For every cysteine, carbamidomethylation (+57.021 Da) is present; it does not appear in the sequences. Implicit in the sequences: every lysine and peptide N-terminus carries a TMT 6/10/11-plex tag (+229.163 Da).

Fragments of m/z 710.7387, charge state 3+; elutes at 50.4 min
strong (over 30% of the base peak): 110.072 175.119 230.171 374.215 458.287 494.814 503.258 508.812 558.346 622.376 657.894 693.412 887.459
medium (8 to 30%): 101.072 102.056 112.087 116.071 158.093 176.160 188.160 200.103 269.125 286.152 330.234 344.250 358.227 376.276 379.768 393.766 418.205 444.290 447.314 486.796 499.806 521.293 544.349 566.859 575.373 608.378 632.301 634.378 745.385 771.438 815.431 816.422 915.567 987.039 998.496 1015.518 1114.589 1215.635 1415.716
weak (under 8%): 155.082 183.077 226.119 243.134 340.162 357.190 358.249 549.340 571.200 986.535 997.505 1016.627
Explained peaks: 230.171 is cleaved tag | 622.376 is b7^2 | 175.119 is y1 | 508.812 is b5^2 | 458.287 is b4^2 | 657.894 is b8^2 | 558.346 is b6^2 | 693.412 is b9^2 | 887.459 is y8 | 374.215 is y3 | 503.258 is y4 | 816.422 is y7 | 1015.518 is y9 | 358.227 is b1 | 101.072 is immonium Q | 632.301 is y5 | 745.385 is y6 | 200.103 is QA internal | 330.234 is a1 | 998.496 is y9-NH3 | 286.152 is y2-NH3 | 158.093 is y1-NH3 | 1114.589 is y10 | 1215.635 is y11 | 915.567 is b4 | 499.806 is b5-H2O^2 | 393.766 is b3^2 | 1415.716 is y13 | 112.087 is immonium R-NH3 | 102.056 is immonium E | 997.505 is y9-H2O | 358.249 is b2^2 | 243.134 is LE internal | 549.340 is b6-H2O^2 | 357.190 is y3-NH3
Best match: QKAETVQAALEEAQR
Match probability: 99%
Modifications: only the fixed ones | Elemental formula: C85[13C]8H158N24[15N]2O30 | Calculated mass: 2129.1846 Da | Mass error: +4.5 ppm | Share of listed intensity explained: 69% | Bonds covered: 13 of 14 | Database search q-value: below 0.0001 | Organism: Mus musculus | Measured neutral mass: 2129.194 Da | Order not shown by the fragments: A13-Q14

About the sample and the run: Species: Mus musculus. The sample: material: skeletal muscle. The protease here was trypsin. Analysis was carried out on Q Exactive HF.